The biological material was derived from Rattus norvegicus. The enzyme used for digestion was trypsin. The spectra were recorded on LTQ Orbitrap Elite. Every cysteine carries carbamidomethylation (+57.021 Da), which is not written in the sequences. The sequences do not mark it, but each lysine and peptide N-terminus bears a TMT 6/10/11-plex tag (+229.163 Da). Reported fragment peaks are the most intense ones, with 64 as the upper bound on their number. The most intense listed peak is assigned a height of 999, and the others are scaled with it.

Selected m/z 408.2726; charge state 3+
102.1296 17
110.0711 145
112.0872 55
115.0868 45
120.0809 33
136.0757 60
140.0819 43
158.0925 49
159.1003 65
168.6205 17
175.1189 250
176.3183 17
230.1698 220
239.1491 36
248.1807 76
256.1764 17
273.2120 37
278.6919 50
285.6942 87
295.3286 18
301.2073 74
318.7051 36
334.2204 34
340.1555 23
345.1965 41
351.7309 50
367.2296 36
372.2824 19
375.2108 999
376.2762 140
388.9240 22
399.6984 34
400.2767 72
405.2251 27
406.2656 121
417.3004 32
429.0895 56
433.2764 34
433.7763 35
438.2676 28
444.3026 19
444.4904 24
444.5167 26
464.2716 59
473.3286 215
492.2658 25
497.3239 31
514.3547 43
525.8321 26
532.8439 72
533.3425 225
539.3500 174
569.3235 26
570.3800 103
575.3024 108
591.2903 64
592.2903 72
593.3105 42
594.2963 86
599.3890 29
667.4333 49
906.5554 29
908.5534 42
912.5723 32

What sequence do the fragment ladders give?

The precursor sits at m/z 408.2726 with charge 3+, so the neutral mass is 1221.796 Da.

Reading from the C-terminal end, the y series starts at water plus a proton (19.018):
y1 376.2762: +357.2584 = K(+229.16)
y2 473.3286: +97.0524 = P
y3 570.3800: +97.0514 = P
y4 667.4333: +97.0533 = P
Remaining mass between the last y ion and MH+: 555.37 = an unassigned stretch

The b series goes from the N-terminus, and its starting value is a proton (1.007):
b1 301.2073: +300.2000 = A with the terminal +229.16
b2 400.2767: +99.0694 = V

b 400.2767 plus y 667.4333 differs from the neutral mass plus two protons by 156.10 = R

The sequence assigned to this spectrum is AVRPPPK, and its computed mass is 1221.796 Da.

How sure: 99%
Ion assignments:
* 376.2762 = y1
* 473.3286 = y2
* 570.3800 = y3
* 285.6942 = y3 2+
* 667.4333 = y4
* 334.2204 = y4 2+
* 301.2073 = b1
* 400.2767 = b2
* 278.6919 = b3 2+
* 539.3500 = b3-NH3
* 318.7051 = b4-NH3 2+
* 367.2296 = b5-NH3 2+
* 273.2120 = a1
* 372.2824 = a2
* 112.0872 = R-NH3 immonium
* 230.1698 = intact tag